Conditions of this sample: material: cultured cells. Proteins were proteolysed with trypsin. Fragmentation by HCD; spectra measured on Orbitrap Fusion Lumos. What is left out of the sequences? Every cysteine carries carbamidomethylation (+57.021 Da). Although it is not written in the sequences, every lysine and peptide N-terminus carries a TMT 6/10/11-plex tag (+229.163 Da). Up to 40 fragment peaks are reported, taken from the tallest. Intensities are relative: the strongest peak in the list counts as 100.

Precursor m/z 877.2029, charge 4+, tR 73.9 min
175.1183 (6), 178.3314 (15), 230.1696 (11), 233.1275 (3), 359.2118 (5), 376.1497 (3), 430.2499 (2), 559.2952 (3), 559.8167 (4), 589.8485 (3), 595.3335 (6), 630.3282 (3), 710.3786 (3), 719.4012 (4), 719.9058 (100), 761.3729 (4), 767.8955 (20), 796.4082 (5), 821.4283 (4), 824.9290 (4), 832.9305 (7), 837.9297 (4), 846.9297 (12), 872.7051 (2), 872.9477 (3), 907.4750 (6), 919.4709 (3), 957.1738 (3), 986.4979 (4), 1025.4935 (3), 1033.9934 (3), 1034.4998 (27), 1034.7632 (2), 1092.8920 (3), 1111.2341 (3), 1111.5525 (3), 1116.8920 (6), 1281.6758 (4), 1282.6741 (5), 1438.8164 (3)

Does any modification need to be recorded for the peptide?
Modifications to report: none.

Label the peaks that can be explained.
719.91 y9++, 1034.50 b15++, 767.90 b10++, 846.93 b12++, 230.17 cleaved tag, 175.12 y1, 595.33 b7++, 907.48 y12++, 359.21 b1, 796.41 b11++, 761.37 b5, 559.82 b6++, 837.93 b12-H2O++, 821.43 y6, 986.50 y14++, 710.38 b9++, 559.30 b3, 1438.82 y9, 376.15 int PYD, 919.47 b19+++, 957.17 b20+++, 872.95 parent-NH3++++, 1111.23 b23+++, 1025.49 b15-H2O++, 630.33 b4, 589.85 y7++, 430.25 b2, 872.71 parent-H2O++++

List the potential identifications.
  EAEAMKATEDGTPYDPYKALWFER (99%)

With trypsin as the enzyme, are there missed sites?
Cleavage did not occur after K6 and K18; the total is 2.

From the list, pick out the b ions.
b1, b2, b3, b4, b5, b6, b7, b9, b10, b11, b12, b15, b19, b20 and b23.

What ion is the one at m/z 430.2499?
m/z 430.2499 is identified as b2, representing the first 2 residues (EA), charge 1+.